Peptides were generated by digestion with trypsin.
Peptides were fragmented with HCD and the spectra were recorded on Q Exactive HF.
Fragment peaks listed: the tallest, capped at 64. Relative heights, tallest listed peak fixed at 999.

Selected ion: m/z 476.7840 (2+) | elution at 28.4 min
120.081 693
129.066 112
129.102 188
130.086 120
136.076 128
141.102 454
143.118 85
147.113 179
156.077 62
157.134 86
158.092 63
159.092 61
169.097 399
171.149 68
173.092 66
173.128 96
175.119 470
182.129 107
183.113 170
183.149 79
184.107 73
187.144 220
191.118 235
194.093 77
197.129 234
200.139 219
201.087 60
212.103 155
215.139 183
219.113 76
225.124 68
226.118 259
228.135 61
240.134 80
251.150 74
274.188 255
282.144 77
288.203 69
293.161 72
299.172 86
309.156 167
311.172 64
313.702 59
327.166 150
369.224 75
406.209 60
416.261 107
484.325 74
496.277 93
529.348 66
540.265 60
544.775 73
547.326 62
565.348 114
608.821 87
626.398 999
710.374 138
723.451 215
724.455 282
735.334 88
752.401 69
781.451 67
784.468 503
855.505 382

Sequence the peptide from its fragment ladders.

The precursor sits at m/z 476.7840 with charge 2+, so the neutral mass is 951.553 Da.

Starting from water plus a proton (19.018), the y series reads from the C-terminus:
y1 175.119: +156.101 = R
y2 288.203: +113.084 = L/I
y 416.261: +128.058 = maybe Q, or A + G; order not shown
y 529.348: +113.087 = L/I
y 626.398: +97.050 = P
y 784.468: +158.070 = maybe A + S, or G + T; order not shown
y 855.505: +71.037 = A
Whole peptide (MH+) minus the last y ion: 97.06 = P

Series: b; read from: N-terminus; start: a proton (1.007):
b2 169.097: +168.090 = maybe A + P; order not shown
b3 226.118: +57.021 = G
b4 327.166: +101.048 = T

From these steps alone: PAGTPL[128.058]LR. Leu and Ile weigh the same, so both are written L.

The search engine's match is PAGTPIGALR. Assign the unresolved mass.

128.058 = GA (calculated 128.059)
The peptide's calculated mass is 951.550 Da.

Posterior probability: 99%
Ion assignments: 129.07 = internal AG, 141.10 = a2, 158.09 = y1-NH3, 169.10 = b2, 175.12 = y1, 226.12 = b3, 288.20 = y2, 299.17 = a4, 309.16 = b4-H2O, 313.70 = y6++, 327.17 = b4, 406.21 = b5-H2O, 416.26 = y4, 529.35 = y5, 626.40 = y6, 784.47 = y8, 855.51 = y9